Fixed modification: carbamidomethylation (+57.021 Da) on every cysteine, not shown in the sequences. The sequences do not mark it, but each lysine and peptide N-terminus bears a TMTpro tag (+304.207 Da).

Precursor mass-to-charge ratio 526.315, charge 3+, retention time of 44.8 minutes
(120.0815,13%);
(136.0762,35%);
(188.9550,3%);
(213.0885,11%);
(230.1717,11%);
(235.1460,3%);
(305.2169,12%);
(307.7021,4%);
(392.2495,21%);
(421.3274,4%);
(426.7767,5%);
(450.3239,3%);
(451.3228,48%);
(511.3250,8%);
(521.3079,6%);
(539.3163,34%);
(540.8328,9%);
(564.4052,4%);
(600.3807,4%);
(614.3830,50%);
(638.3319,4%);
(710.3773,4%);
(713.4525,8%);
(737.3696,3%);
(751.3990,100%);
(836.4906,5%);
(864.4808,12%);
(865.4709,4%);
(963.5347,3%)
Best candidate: SFPDIVYK, 0.99
PTMs: only the fixed ones | Chemical formula: C63[13C]14H119N11[15N]4O19 | Calculated mass: 1575.9158 Da | Protein match: Dihydropyrimidinase-related protein 5 (Dpysl5, Q9EQF6) | Precursor neutral mass: 1575.923 Da | Order taken from the database: P3-D4
Assignments: 120.0815 imm. F | 136.0762 imm. Y | 213.0885 int PD | 305.2169 tag ion | 392.2495 b(1) | 451.3228 y(1) | 511.3250 a(2) | 521.3079 b(2)-H2O | 539.3163 b(2) | 614.3830 y(2) | 713.4525 y(3) | 751.3990 b(4) | 836.4906 a(5) | 864.4808 b(5) | 963.5347 b(6)

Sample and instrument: The sample derives from Mus musculus. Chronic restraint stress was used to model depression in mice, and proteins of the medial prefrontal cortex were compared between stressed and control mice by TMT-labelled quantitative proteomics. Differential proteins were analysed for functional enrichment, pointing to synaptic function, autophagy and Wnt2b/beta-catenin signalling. The sample: material: medial prefrontal cortex. For digestion, trypsin was used. Instrument | Orbitrap Fusion Lumos.